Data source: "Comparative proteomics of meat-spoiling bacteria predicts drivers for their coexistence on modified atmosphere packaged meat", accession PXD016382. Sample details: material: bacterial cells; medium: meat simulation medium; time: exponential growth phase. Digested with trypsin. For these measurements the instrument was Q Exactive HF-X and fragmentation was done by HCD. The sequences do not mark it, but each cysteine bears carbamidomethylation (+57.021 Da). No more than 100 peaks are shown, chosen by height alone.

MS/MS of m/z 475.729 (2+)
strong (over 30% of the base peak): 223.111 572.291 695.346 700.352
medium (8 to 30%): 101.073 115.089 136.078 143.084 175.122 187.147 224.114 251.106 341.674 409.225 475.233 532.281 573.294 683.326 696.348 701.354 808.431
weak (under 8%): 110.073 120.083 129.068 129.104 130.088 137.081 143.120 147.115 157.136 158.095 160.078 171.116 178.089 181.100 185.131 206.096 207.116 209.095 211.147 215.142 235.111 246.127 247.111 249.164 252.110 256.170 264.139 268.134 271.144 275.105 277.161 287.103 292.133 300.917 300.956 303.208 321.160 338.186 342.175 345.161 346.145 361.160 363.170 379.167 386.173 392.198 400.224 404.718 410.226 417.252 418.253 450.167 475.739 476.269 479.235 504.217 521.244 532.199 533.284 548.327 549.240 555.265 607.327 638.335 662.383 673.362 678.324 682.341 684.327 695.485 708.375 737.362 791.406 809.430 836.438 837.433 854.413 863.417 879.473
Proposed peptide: SYQYAYR (0.99)
Mods: none
Calculated mass: 949.4294 Da
Backbone bonds with an ion: 6 of 6
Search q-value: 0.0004
Neutral mass: 949.443 Da
Order taken from the database: none
Annotation: 101.07 is imm. Q; 136.08 is imm. Y; 137.08 is imm. Y isotope; 158.10 is y1-NH3; 175.12 is y1; 207.12 is internal-YA-CO; 223.11 is a2; 224.11 is a2 isotope; 235.11 is internal-YA; 251.11 is b2; 252.11 is b2 isotope; 264.14 is internal-YQ-CO; 292.13 is internal-YQ; 321.16 is y2-NH3; 338.19 is y2; 361.16 is b3-H2O; 363.17 is internal-QYA; 379.17 is b3; 392.20 is y3-NH3; 409.23 is y3; 410.23 is y3 isotope; 555.27 is y4-NH3; 572.29 is y4; 573.29 is y4 isotope; 683.33 is y5-NH3; 684.33 is y5-NH3 isotope; 700.35 is y5; 701.35 is y5 isotope; 863.42 is y6
Likely co-fragmented peptide: AAIYDNGVK (2+), giving 143.08 is b2; 147.12 is y1; 256.17 is b3; 303.21 is y3; 417.25 is y4; 532.28 is y5; 695.35 is y6; 808.43 is y7; 879.47 is y8